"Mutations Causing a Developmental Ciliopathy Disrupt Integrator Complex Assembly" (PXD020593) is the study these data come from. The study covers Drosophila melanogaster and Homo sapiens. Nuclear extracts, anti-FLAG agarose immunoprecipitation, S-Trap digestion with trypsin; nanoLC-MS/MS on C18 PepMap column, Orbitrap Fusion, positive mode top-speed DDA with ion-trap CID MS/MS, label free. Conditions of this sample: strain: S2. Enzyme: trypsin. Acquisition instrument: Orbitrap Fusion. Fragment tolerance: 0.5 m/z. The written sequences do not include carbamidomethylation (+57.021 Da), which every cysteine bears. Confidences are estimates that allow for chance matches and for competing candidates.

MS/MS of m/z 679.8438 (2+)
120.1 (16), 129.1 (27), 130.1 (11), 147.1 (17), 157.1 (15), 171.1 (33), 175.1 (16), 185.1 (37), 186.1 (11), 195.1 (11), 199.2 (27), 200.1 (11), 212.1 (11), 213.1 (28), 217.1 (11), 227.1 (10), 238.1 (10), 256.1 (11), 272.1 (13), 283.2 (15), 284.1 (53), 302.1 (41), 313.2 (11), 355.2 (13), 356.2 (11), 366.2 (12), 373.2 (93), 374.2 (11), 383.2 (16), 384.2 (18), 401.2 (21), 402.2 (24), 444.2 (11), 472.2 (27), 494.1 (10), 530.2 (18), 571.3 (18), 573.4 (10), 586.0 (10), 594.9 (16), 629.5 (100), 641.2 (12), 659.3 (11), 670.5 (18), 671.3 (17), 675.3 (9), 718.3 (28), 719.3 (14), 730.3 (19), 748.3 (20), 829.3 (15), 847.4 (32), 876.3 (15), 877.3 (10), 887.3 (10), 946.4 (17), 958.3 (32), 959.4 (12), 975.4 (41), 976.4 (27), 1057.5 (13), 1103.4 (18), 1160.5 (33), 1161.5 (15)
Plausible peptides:
1. (+42.01)-STAVEVANTAPEK [secure]
Modifications: acetylation on the N-terminus
Elemental formula: C57H95N15O23
Calculated mass: 1357.6725 Da
Mass error: +0.4 ppm
Bond coverage: 8 of 12
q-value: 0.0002
From protein: Hpr1 (Hpr1, Q9VNI8)
Species: Drosophila melanogaster
Neutral mass: 1357.673 Da
Order not fixed by the main ion series: S1-A3, N8-T9, P11-E12
Fragment matches:
120.1 16 unassigned
129.1 27 y1-H2O
130.1 11 unassigned
147.1 17 y1
157.1 15 unassigned
171.1 33 unassigned
175.1 16 unassigned
185.1 37 unassigned
186.1 11 unassigned
195.1 11 unassigned
199.2 27 unassigned
200.1 11 unassigned
212.1 11 unassigned
213.1 28 b2-H2O
217.1 11 unassigned
227.1 10 unassigned
238.1 10 unassigned
256.1 11 unassigned
272.1 13 unassigned
283.2 15 unassigned
284.1 53 b3-H2O
302.1 41 b3
313.2 11 unassigned
355.2 13 y3-H2O
356.2 11 unassigned
366.2 12 unassigned
373.2 93 y3
374.2 11 y3 M+1
383.2 16 b4-H2O
384.2 18 unassigned
401.2 21 b4
402.2 24 unassigned
444.2 11 y4
472.2 27 unassigned
494.1 10 unassigned
530.2 18 b5
571.3 18 unassigned
573.4 10 unassigned
586.0 10 unassigned
594.9 16 unassigned
629.5 100 b6
641.2 12 unassigned
659.3 11 y6
670.5 18 unassigned
671.3 17 unassigned
675.3 9 unassigned
718.3 28 unassigned
719.3 14 unassigned
730.3 19 y7
748.3 20 unassigned
829.3 15 y8
847.4 32 unassigned
876.3 15 unassigned
877.3 10 unassigned
887.3 10 unassigned
946.4 17 unassigned
958.3 32 y9
959.4 12 y9 M+1
975.4 41 unassigned
976.4 27 unassigned
1057.5 13 y10
1103.4 18 unassigned
1160.5 33 unassigned
1161.5 15 unassigned